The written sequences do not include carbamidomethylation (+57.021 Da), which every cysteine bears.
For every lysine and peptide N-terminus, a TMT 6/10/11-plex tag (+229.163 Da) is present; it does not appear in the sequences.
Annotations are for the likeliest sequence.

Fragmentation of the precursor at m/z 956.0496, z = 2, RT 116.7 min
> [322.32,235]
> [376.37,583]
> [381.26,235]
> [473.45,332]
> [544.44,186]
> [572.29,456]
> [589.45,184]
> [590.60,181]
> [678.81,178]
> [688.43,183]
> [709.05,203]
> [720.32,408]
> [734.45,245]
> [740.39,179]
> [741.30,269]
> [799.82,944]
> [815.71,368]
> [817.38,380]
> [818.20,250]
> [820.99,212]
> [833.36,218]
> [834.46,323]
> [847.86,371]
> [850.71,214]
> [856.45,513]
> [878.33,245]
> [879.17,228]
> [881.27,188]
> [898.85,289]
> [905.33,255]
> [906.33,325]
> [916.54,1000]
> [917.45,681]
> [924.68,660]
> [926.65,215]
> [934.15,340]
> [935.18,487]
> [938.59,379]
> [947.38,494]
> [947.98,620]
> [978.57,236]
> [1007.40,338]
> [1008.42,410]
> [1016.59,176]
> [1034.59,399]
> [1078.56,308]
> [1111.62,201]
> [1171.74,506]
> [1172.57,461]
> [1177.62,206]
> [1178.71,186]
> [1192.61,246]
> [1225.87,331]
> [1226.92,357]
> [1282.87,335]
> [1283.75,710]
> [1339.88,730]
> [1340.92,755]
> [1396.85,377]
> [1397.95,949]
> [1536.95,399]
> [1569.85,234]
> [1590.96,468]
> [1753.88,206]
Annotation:
* 322.32 = y2
* 544.44 = a3
* 572.29 = b3
* 734.45 = y6
* 740.39 = b5
* 833.36 = y7
* 947.38 = parent-H2O^2
* 947.98 = parent-NH3^2
* 1078.56 = b9
* 1171.74 = y11
* 1172.57 = y11 M+1
* 1177.62 = b10
* 1178.71 = b10 M+1
* 1339.88 = y13
* 1340.92 = y13 M+1
Candidates, best first:
#1 ITQPAPAAVVPVTDFR - 0.90
Formula: C85[13C]4H144N21[15N]O24
Calculated monoisotopic mass: 1910.0828 Da
Matched intensity: 24%
Bond coverage: 5 of 15
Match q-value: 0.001
Protein: Serine/threonine-protein kinase sepA (PAPYR_5555, A0ABQ8UH66)
Residues: 534-549
Taxon: Paratrimastix pyriformis
Neutral mass: 1910.085 Da

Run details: Species sampled: Paratrimastix pyriformis. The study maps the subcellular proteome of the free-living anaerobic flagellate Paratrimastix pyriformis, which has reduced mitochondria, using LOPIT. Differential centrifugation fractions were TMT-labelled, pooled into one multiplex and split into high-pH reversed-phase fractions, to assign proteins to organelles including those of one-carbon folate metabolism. The sample: material: cells; tmt channels: differential centrifugation subcellular fractions (LOPIT). Digestion protease: trypsin. Mass spectrometer Orbitrap Fusion, fragmentation CID. Low-resolution MS/MS; allow 0.5 m/z on fragment masses.